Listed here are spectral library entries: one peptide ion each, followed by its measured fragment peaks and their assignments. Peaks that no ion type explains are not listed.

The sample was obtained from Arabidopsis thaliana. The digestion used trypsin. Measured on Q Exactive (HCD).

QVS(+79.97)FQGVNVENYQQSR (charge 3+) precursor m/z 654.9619
[175.119, 89] (y1)
[186.124, 193] (int VN-CO)
[200.140, 114] (a2)
[214.119, 161] (int VN)
[228.135, 154] (b2)
[262.151, 142] (y2)
[343.160, 108] (int NVE)
[390.210, 303] (y3)
[501.243, 90] (y4-NH3)
[518.268, 517] (y4)
[612.280, 173] (y15+++)
[629.302, 127] (b6-H3PO4)
[670.261, 147] (b5)
[681.332, 375] (y5)
[709.277, 95] (b6-H2O)
[710.255, 148] (b6-NH3)
[727.282, 208] (b6)
[728.377, 144] (b7-H3PO4)
[778.352, 157] (y6-NH3)
[795.375, 1000] (y6)
[826.352, 205] (b7)
[842.417, 212] (b8-H3PO4)
[906.411, 112] (y7-H2O)
[907.399, 224] (y7-NH3)
[924.416, 990] (y7)
[940.399, 172] (b8)
[1023.488, 152] (y8)
[1137.540, 185] (y9)
Chance of being right: 99%

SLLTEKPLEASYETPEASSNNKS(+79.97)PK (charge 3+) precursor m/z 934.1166
[201.124, 442] (b2)
[227.103, 114] (int PE)
[244.166, 333] (y2)
[293.113, 96] (int YE)
[313.187, 157] (y3-H3PO4)
[314.208, 197] (b3)
[359.193, 100] (int TEK)
[397.245, 93] (b4-H2O)
[411.163, 74] (y3)
[415.255, 114] (b4)
[506.726, 114] (y9++)
[526.287, 175] (b5-H2O)
[544.298, 85] (b5)
[570.785, 251] (y11-H3PO4++)
[576.320, 134] (b11-H2O++)
[585.325, 108] (b11++)
[619.774, 751] (y11++)
[657.852, 112] (b12-H2O++)
[670.299, 369] (y12++)
[672.392, 79] (b6)
[731.380, 91] (b13++)
[781.904, 138] (b14++)
[854.378, 97] (y7)
[867.409, 162] (y23+++)
[901.458, 721] (p-H3PO4+++)
[914.471, 94] (y9-H3PO4)
[928.114, 294] (p-H2O+++)
[928.445, 590] (p-NH3+++)
[941.409, 254] (y8)
[1011.577, 110] (b9)
[1012.449, 166] (y9)
[1015.992, 117] (y19-H3PO4++)
[1064.977, 547] (y19++)
[1082.611, 160] (b10)
[1129.029, 94] (y20++)
[1129.527, 155] (y20++ 13C)
[1140.563, 356] (y11-H3PO4)
[1151.630, 207] (b11-H2O)
[1169.646, 286] (b11)
[1238.542, 1000] (y11)
[1244.073, 117] (y22++)
[1332.713, 109] (b12)
[1339.584, 182] (y12)
[1461.738, 193] (b13)
[1562.797, 313] (b14)
Chance of being right: 99%

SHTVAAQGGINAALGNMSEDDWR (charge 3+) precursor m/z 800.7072
[172.072, 50] (int GN)
[175.119, 100] (y1)
[186.087, 50] (int QG)
[225.099, 130] (b2)
[228.135, 70] (int IN)
[257.125, 54] (int AQG)
[285.155, 57] (int GIN)
[326.147, 64] (b3)
[361.199, 368] (y2)
[405.199, 83] (b9++)
[425.215, 64] (b4)
[461.741, 74] (b10++)
[476.226, 68] (y3)
[496.251, 95] (b5)
[518.762, 159] (b11++)
[545.276, 147] (b12-H2O++)
[545.769, 158] (b12-NH3++)
[554.281, 878] (b12++)
[567.290, 162] (b6)
[580.794, 67] (b13-H2O++)
[581.289, 118] (b13-NH3++)
[589.799, 265] (b13++)
[591.254, 83] (y4)
[674.857, 67] (b15++)
[695.349, 93] (b7)
[720.293, 98] (y5)
[752.371, 55] (b8)
[792.365, 47] (b9-NH3)
[795.033, 76] (p-NH3+++)
[797.392, 78] (b17++)
[807.327, 512] (y6)
[809.397, 239] (b9)
[922.483, 122] (b10)
[1052.413, 253] (y8)
[1092.409, 144] (y9-NH3)
[1107.558, 85] (b12)
[1109.432, 1000] (y9)
[1178.592, 241] (b13)
[1205.493, 76] (y10-NH3)
[1222.518, 421] (y10)
[1293.551, 189] (y11)
[1364.594, 61] (y12)
[1478.641, 45] (y13)
Chance of being right: 99%